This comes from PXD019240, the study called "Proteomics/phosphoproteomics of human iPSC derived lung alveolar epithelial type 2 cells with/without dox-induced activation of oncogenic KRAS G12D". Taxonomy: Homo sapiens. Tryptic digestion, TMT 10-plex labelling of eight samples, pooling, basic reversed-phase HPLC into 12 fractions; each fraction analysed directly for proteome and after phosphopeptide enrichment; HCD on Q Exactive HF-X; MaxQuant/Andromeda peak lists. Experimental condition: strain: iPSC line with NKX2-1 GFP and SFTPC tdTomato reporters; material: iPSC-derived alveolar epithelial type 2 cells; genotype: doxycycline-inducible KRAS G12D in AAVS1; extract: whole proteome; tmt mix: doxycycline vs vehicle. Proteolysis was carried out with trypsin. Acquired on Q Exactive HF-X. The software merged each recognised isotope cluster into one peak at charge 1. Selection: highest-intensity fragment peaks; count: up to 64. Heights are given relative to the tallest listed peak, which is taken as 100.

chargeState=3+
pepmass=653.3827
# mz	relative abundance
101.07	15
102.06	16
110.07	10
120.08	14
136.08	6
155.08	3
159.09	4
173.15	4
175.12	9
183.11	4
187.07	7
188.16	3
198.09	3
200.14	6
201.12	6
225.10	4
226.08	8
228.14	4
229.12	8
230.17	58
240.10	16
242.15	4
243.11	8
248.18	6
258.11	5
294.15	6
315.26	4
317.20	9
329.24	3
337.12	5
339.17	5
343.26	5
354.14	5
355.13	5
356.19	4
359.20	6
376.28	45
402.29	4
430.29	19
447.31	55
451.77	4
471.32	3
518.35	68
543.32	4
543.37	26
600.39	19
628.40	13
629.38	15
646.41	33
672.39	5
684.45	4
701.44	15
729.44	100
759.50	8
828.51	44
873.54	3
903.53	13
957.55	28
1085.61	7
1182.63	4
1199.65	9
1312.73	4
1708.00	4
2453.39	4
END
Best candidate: (+229.16)-SLLGEVEQNLQAAK(+229.16) (0.99)
Elemental formula: C80[13C]8H150N20[15N]2O27
Calculated monoisotopic mass: 1957.1250 Da
Matched intensity: 81%
Backbone bonds with an ion: 13 of 13
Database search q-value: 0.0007
Protein: Periplakin (PPL, O60437)
Position in protein: 667-680
Taxon: Homo sapiens
Stretches of unproven order: none
Assignments:
ion	m/z
imm Q	101.07
imm E	102.06
int. GE	187.07
int. NL-CO	200.14
int. EV-CO	201.12
int. NL	228.14
int. EV	229.12
cleaved tag	230.17
int. EQ-H2O	240.10
int. LQ	242.15
int. QN	243.11
int. EQ	258.11
b1	317.20
int. QNL	356.19
y1	376.28
a2	402.29
b2	430.29
y2	447.31
y3	518.35
b3	543.37
b4	600.39
y4-H2O	628.40
y4-NH3	629.38
y4	646.41
a5	701.44
b5	729.44
y5	759.50
b6	828.51
y6	873.54
b7	957.55
b8	1085.61
b9-NH3	1182.63
b9	1199.65
b10	1312.73